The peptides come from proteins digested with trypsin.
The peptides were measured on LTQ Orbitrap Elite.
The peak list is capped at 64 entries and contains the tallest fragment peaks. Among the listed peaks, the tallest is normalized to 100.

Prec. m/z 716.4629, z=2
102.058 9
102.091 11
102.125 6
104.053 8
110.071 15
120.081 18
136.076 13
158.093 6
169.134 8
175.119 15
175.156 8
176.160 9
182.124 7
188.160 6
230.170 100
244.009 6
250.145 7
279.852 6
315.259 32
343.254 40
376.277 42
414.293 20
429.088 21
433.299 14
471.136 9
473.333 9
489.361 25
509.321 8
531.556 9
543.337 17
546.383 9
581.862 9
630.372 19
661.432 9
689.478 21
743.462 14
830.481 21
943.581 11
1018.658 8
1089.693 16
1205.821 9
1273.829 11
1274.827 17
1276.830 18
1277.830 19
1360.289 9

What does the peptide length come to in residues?
9 residues.

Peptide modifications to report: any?
The answer is yes: a TMT 6/10/11-plex tag on the N-terminus and a TMT 6/10/11-plex tag on K9.

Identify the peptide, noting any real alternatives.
{"(tmt)-IAESLSLLK(tmt)": "99%"}

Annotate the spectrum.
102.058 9 ?
102.091 11 ?
102.125 6 ?
104.053 8 ?
110.071 15 ?
120.081 18 ?
136.076 13 ?
158.093 6 ?
169.134 8 ?
175.119 15 ?
175.156 8 ?
176.160 9 ?
182.124 7 ?
188.160 6 ?
230.170 100 cleaved tag
244.009 6 ?
250.145 7 ?
279.852 6 ?
315.259 32 a1
343.254 40 b1
376.277 42 y1
414.293 20 b2
429.088 21 ?
433.299 14 ?
471.136 9 ?
473.333 9 ?
489.361 25 y2
509.321 8 ?
531.556 9 ?
543.337 17 b3
546.383 9 ?
581.862 9 ?
630.372 19 b4
661.432 9 ?
689.478 21 y4
743.462 14 b5
830.481 21 b6
943.581 11 b7
1018.658 8 ?
1089.693 16 y8
1205.821 9 ?
1273.829 11 ?
1274.827 17 ?
1276.830 18 ?
1277.830 19 ?
1360.289 9 ?

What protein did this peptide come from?
Dynamin-like GTPase OPA1, mitochondrial (Opa1, Q2TA68), residues 172 to 180.

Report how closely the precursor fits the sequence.
The expected m/z is 716.4630, making the error -0.1 ppm.